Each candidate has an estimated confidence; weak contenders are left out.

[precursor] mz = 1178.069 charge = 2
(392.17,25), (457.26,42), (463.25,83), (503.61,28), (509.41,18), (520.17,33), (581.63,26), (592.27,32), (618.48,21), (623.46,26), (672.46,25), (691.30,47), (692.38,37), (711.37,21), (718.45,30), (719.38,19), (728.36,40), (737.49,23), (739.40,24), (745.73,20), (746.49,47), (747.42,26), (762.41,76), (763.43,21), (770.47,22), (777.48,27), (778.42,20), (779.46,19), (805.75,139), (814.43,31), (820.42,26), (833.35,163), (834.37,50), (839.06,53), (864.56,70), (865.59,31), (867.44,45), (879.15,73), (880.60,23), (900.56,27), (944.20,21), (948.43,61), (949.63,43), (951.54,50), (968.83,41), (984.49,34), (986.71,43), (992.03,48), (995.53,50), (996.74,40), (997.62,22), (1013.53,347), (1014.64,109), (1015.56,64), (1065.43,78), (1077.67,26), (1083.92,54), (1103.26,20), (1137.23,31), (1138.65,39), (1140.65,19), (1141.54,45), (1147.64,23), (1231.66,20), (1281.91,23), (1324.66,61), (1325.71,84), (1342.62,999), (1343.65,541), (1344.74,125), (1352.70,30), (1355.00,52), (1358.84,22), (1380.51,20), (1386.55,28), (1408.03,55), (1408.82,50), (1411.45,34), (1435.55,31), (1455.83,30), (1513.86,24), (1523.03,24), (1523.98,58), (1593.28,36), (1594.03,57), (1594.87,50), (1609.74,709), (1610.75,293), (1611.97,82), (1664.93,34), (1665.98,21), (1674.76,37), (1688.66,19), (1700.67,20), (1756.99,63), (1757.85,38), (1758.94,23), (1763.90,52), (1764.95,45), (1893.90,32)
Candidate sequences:
* LLQDEFPGIPSPLDAAVEC[+47.9847]HR - 85%
Cleavages seen: 10 of 20; Protein: Hemopexin (HPX, P02790)
Peak labels: {"y3": 463.25, "y4": 592.27, "y5": 691.30, "y6": 762.41, "y7": 833.35, "y8": 948.43, "y12": 1342.62, "y13": 1455.83, "y15": 1609.74, "y15^2": 805.75, "y16": 1756.99, "b6": 746.49, "b8": 900.56, "b9": 1013.53, "b14": 1523.03, "b15": 1594.03, "b16": 1664.93, "b17": 1763.90, "y10-H2O": 1140.65, "y10-NH3": 1141.54, "y12-H2O": 1324.66, "y12-NH3": 1325.71, "b9-H2O": 995.53, "a6": 718.45, "b6 isotope": 747.42, "y6 isotope": 763.43, "y7 isotope": 834.37, "b9 isotope": 1014.64, "y12 isotope": 1343.65, "b15 isotope": 1594.87, "y15 isotope": 1610.75, "b16 isotope": 1665.98, "y16 isotope": 1757.85, "b17 isotope": 1764.95}

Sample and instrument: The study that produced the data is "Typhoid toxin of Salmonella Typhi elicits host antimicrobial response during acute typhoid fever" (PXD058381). The sample was prepared from Homo sapiens. Plasma proteomics of human participants challenged with wild-type toxigenic or toxin-negative Salmonella Typhi, compared with uninfected baseline samples. The study asks which host proteins are released in response to typhoid toxin during bacteraemia. Sample conditions: material: blood plasma, immunodepleted of 14 abundant proteins. Proteins were cut into peptides with trypsin. The peptide ions were fragmented by CID; the mass spectrometer was LTQ Orbitrap Elite. Low-resolution MS/MS; allow 0.5 m/z on fragment masses.